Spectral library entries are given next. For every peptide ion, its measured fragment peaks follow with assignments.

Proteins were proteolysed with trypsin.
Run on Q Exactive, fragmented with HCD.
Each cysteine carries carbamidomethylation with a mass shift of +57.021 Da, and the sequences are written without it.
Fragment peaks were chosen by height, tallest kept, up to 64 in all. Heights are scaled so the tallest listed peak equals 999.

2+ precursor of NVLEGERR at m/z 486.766
(70.0661 312)
(72.0815 220) [imm(V)]
(74.0609 144)
(84.0452 46) [imm(E-H2O)]
(84.0815 272)
(86.0972 565) [imm(L/I)]
(88.0401 93)
(96.8709 92)
(96.8773 53)
(101.0715 51)
(102.0557 59) [imm(E)]
(110.0716 266)
(112.0874 168) [imm(R-NH3)]
(129.1026 496)
(129.1120 50) [imm(R)]
(136.0757 45)
(141.0660 50)
(141.1024 55)
(142.0323 107)
(143.1178 110)
(147.1128 154)
(158.0921 39) [y1-NH3]
(169.0974 99)
(175.1191 999) [y1]
(183.1492 55)
(186.0877 122)
(186.1239 972) [a2]
(204.1343 146)
(208.1090 55)
(211.1443 106)
(214.1187 556) [b2]
(226.1555 56)
(244.1654 333)
(246.1571 205)
(259.1434 287) [y4²⁺]
(269.1064 119)
(317.2197 203)
(327.2029 150) [b3]
(331.2201 373) [y2]
(380.2101 286) [y6²⁺]
(416.2617 42)
(420.7144 103)
(429.7423 111) [y7²⁺]
(434.7348 183)
(442.2787 47)
(456.2471 45) [b4]
(467.2216 99)
(468.2939 134)
(469.2803 337)
(469.7411 42)
(477.2648 355)
(478.2533 836) [precursor-NH3²⁺]
(500.2568 107) [y4-NH3]
(517.2830 137) [y4]
(588.3007 158)
(629.3025 117) [y5-NH3]
(646.3264 124) [y5]
(673.3344 92)
(728.3414 135)
(729.3546 43)
(742.3812 228) [y6-NH3]
(759.4130 177) [y6]
(798.4096 132) [b7]
(816.4268 45)
ID confidence: 0.99

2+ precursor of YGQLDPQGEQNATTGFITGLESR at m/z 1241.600
(175.1154 86)
(226.1145 76)
(262.1513 177) [y2]
(349.1510 273) [b3]
(357.1779 40) [int. QLD]
(391.1943 169) [y3]
(412.1830 63) [int. PQGE]
(414.1986 45) [int. GQLD]
(434.2409 41) [a4]
(462.2354 65) [b4]
(464.1766 42)
(504.2798 40) [y4]
(540.2446 49) [int. PQGEQ]
(560.2351 62) [b5-NH3]
(561.3019 230) [y5]
(577.2624 296) [b5]
(662.3477 380) [y6]
(725.3229 43)
(775.4315 192) [y7]
(802.3729 134) [b7]
(859.3924 44) [b8]
(922.5051 67) [y8]
(936.4525 54)
(944.9617 110) [y18-NH3²⁺]
(953.4707 390) [y18²⁺]
(953.9711 999)
(979.5222 199) [y9]
(988.4371 78) [b9]
(1011.4835 76)
(1021.0734 272)
(1080.5696 182) [y10]
(1116.4924 54) [b10]
(1181.6167 204) [y11]
(1222.0051 66)
(1224.5864 41)
(1225.5684 39)
(1233.1029 75)
(1233.5912 167)
(1243.3411 125)
(1243.6447 215)
(1252.6554 140) [y12]
(1301.5792 43) [b12]
(1302.5800 54) [b12 13C]
(1324.7963 45)
(1366.6987 122) [y13]
(1367.6969 158) [y13 13C]
(1403.6298 39)
(1478.7362 39)
(1494.7549 123) [y14]
(1495.7554 168) [y14 13C]
(1623.7919 41) [y15]
(1624.8087 60) [y15 13C]
(1680.8287 160) [y16]
(1681.8217 277) [y16 13C]
(1687.8899 39)
(1791.8907 40)
(1809.8951 91)
(1888.9203 39) [y18-NH3]
(1889.9004 46)
(1905.9468 269) [y18]
(1906.9360 562) [y18 13C]
(2021.0013 49)
(2021.9706 131)
(2022.9473 86)
ID confidence: 0.99

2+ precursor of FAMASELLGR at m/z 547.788
(84.0452 71) [imm(E-H2O)]
(84.0815 95)
(86.0972 999) [imm(L/I)]
(87.0560 56)
(96.8720 145)
(102.0558 66) [imm(E)]
(104.0534 174) [imm(M)]
(110.0717 131)
(116.0588 89)
(120.0812 737) [imm(F)]
(129.1026 123)
(136.0759 286)
(141.1025 59)
(143.1182 106)
(144.0532 61)
(147.1128 93)
(159.0922 60)
(171.1497 105)
(173.1289 65)
(175.0903 74)
(175.1191 292) [y1]
(183.1134 54)
(187.1076 163)
(191.1179 249) [a2]
(197.1287 64)
(201.1236 634)
(203.0842 126)
(207.1136 113)
(215.1033 121)
(219.1132 340) [b2]
(229.1192 72)
(231.0770 60)
(232.1407 56) [y2]
(235.1077 115)
(249.1600 60)
(262.1190 786)
(272.1733 111)
(288.2034 72)
(290.1138 388)
(314.1719 88)
(361.1508 116)
(435.2717 54)
(458.3091 61) [y4]
(488.3199 107)
(501.2282 67)
(518.2719 64)
(543.2462 67)
(550.7626 91)
(587.3502 72) [y5]
(589.3698 89)
(600.2957 83)
(604.3502 55)
(604.8522 64)
(672.2896 73)
(674.3847 294) [y6]
(677.4006 56)
(734.4205 650)
(742.3944 86)
(745.4207 310) [y7]
(785.3723 77)
(805.4579 500)
(876.4619 287) [y8]
(947.4965 99) [y9]
(1001.4493 148)
ID confidence: 0.99

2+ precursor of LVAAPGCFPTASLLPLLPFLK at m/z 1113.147
(156.6552 45)
(156.7667 36)
(185.1648 157) [a2]
(211.1439 40) [int. LP]
(213.1597 294) [b2]
(239.1748 44)
(242.1500 59) [int. VAA]
(245.1285 67) [int. FP]
(256.1656 47)
(260.1971 69) [y2]
(284.1968 666) [b3]
(287.1175 42)
(310.2119 38)
(315.1121 296) [int. PGC]
(324.2277 38) [int. LLP]
(327.2390 131) [a4]
(332.1389 46)
(355.2341 189) [b4]
(358.2127 63) [int. LPF]
(371.1715 135)
(434.1858 159)
(462.1804 325) [int. PGCF]
(504.3182 864) [y4]
(533.2179 64)
(575.2659 52)
(583.3439 80) [int. PTASLL]
(604.2551 46)
(617.4035 96) [y5]
(660.2817 33) [int. PGCFPT]
(669.3408 79) [b7]
(674.3325 61)
(681.4364 35) [int. PLLPFL]
(713.3072 39)
(717.3401 45)
(731.3155 92)
(745.3698 54)
(778.9771 40) [y14²⁺]
(788.4120 39) [a8]
(793.4835 36)
(816.4070 162) [b8]
(818.3465 33)
(827.5387 721) [y7]
(906.5666 90)
(927.0223 41) [y17-H2O²⁺]
(931.4366 49)
(936.0284 999) [y17²⁺]
(940.6252 151) [y8]
(971.5471 250) [y18²⁺]
(1026.5061 43)
(1044.5181 213)
(1053.7094 79) [y9]
(1115.5558 38)
(1140.7413 203) [y10]
(1211.7775 68) [y11]
(1254.6556 53)
(1312.8279 70) [y12]
(1367.7416 136)
(1398.7406 57) [b14]
(1409.8766 927) [y13]
(1556.9451 213) [y14]
(1716.9803 34) [y15]
(1717.9761 51) [y15 13C]
(1773.9974 68) [y16]
(1871.0541 492) [y17]
ID confidence: 0.99

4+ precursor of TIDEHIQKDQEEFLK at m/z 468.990
(129.1025 280) [y1-H2O]
(130.0864 190) [y1-NH3]
(136.0758 423)
(142.1228 64)
(143.1178 143)
(147.1129 251) [y1]
(169.1339 89)
(171.0765 81)
(175.1190 183)
(187.1442 999) [a2]
(193.0974 760)
(201.1231 74)
(215.1395 92) [b2]
(216.0979 80)
(217.0818 52)
(221.0918 201)
(229.1181 66)
(246.1564 213)
(260.1967 59) [y2]
(276.1667 233)
(322.1398 64)
(350.2113 124)
(350.7078 55)
(382.1357 162) [int. DEH]
(389.2507 438)
(451.7408 168)
(460.2545 375)
(472.2495 213) [y11³⁺]
(472.5832 238) [y11³⁺ 13C]
(485.2829 106)
(495.2192 88) [int. IDEH]
(502.3346 313)
(508.2529 69) [int. EHIQ]
(509.2587 98)
(515.2629 70) [y12³⁺]
(515.5966 72) [y12³⁺ 13C]
(536.3085 61) [y4]
(538.2839 53)
(547.6039 54)
(547.9329 79)
(553.6057 681) [y13³⁺]
(573.7936 73) [y9-H2O²⁺]
(574.2844 136) [y9-NH3²⁺]
(582.7991 65) [y9²⁺]
(584.3542 127)
(591.3000 246) [y14³⁺]
(595.2913 65)
(616.3779 438)
(621.3344 54)
(623.2670 56)
(639.3432 92) [y10²⁺]
(665.3506 78) [y5]
(683.4196 55)
(700.3082 53)
(700.4016 53)
(707.8685 128) [y11²⁺]
(717.4256 845)
(724.3234 58)
(771.3550 72)
(793.4099 79) [y6]
(823.3986 51)
(829.9010 116) [y13²⁺]
(908.4288 99) [y7]
(1036.5249 64) [y8]
ID confidence: 0.99